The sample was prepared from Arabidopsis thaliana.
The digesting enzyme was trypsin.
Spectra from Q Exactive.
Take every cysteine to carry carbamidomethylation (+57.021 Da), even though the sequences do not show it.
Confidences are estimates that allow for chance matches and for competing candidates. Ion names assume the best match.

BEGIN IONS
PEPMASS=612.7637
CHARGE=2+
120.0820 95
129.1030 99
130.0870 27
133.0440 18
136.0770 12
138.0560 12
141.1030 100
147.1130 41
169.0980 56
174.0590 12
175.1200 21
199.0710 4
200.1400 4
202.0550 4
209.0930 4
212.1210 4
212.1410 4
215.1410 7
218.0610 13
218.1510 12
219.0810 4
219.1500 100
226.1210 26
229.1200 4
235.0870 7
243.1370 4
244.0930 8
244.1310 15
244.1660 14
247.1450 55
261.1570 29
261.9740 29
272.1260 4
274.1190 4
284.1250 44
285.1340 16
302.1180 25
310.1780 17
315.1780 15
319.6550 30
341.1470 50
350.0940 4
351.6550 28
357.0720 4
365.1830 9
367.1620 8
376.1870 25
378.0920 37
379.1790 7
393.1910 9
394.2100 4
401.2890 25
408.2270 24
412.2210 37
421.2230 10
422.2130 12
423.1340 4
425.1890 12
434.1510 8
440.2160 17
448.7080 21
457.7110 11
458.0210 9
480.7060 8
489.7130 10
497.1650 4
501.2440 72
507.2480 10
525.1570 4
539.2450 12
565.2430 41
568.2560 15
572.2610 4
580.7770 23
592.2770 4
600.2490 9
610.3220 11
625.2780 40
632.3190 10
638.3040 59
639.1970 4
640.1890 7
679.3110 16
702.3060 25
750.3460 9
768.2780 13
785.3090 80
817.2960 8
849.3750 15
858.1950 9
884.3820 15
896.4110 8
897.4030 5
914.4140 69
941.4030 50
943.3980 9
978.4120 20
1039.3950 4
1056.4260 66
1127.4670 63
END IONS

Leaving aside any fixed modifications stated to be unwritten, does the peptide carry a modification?
None to report.

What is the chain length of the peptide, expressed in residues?
11 residues.

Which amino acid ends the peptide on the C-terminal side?
That is lysine (K).

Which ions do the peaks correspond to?
147.1130 y1 +K, 261.1570 y2 +N, 408.2270 y3 +F, 568.2560 y4 +C, 625.2780 y5 +G, 785.3090 y6 +C, 884.3820 y7 +V, 941.4030 y8 +G, 1056.4260 y9 +D, 1127.4670 y10 +A, 169.0980 b2 +PA, 284.1250 b3 +D, 341.1470 b4 +G, 440.2160 b5 +V, 600.2490 b6 +C, 817.2960 b8 +GC, 129.1030 y1-H2O, 130.0870 y1-NH3, 244.1310 y2-NH3, 768.2780 y6-NH3, 1039.3950 y9-NH3, 141.1030 a2, 412.2210 a5, 244.0930 internal-ADG, 272.1260 internal-DGV, 378.0920 internal-CGC, 525.1570 internal-CGCF, 120.0820 imm F, 133.0440 imm C(cam)

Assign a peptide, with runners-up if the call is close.
PADGVCGCFNK (confidence 99%)

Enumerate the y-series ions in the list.
y1, y2, y3, y4, y5, y6, y7, y8, y9 and y10.